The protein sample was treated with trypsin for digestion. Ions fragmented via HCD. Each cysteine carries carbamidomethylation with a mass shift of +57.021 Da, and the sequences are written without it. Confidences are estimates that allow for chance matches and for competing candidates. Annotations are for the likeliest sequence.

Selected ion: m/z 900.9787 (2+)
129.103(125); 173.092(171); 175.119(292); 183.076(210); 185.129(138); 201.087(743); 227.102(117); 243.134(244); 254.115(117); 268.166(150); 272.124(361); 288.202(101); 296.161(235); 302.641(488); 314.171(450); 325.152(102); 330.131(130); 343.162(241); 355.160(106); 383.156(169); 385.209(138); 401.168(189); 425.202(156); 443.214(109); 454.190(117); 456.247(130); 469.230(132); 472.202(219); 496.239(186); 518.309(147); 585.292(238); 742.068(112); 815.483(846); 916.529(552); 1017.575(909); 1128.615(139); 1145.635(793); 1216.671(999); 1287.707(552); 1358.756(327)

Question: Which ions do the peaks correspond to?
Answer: y1+ +R 175.119 | y2+ +I 288.202 | y4+ +MV 518.309 | y7+ +PSL 815.483 | y8+ +T 916.529 | y9+ +T 1017.575 | y10+ +Q 1145.635 | y11+ +A 1216.671 | y12+ +A 1287.707 | y13+ +A 1358.756 | b2+ +EA 201.087 | b3+ +I 314.171 | b4+ +E 443.214 | b6+ +AA 585.292 | y10-NH3+ 1128.615 | b2-H2O+ 183.076 | b3-H2O+ 296.161 | b4-H2O+ 425.202 | b5-H2O+ 496.239 | a2+ 173.092 | int. AI 185.129 | int. IE 243.134 | int. EAA-H2O 254.115 | int. EAA 272.124 | int. EAAA 343.162 | int. AIEA 385.209

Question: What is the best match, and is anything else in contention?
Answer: EAIEAAAQTTPSLMVIR - near certain

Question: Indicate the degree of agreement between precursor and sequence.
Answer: The m/z should be 900.9798 in theory, so the error is -1.3 ppm.

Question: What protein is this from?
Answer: Expressed conserved protein (EmuJ_000470500, A0A068Y2Z9), residues 295 to 311.

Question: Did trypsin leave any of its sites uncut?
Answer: It has none.